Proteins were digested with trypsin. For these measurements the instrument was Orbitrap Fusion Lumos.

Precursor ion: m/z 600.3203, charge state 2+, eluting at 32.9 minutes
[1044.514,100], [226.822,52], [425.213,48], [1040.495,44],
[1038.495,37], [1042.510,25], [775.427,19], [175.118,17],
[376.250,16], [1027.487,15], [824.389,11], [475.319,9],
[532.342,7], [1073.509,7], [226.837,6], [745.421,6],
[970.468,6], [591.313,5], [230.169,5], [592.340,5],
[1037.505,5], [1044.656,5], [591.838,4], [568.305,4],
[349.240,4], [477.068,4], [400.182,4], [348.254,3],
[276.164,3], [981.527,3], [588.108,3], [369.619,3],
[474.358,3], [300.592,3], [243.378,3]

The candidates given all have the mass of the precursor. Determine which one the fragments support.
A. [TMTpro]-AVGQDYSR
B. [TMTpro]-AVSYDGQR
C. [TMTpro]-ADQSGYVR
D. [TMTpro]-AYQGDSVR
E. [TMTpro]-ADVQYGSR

Option: A; peptide: [TMTpro]-AVGQDYSR. Matches among the b and y ions: 7 for A, 4 for B, 3 for C, 3 for D and 3 for E.

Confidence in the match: 90%
Fragment ions: 175.118 y1 | 348.254 a1 | 376.250 b1 | 400.182 internal VGQD | 425.213 y3 | 475.319 b2 | 532.342 b3 | 591.313 p-H2O 2+ | 775.427 b5 | 824.389 y7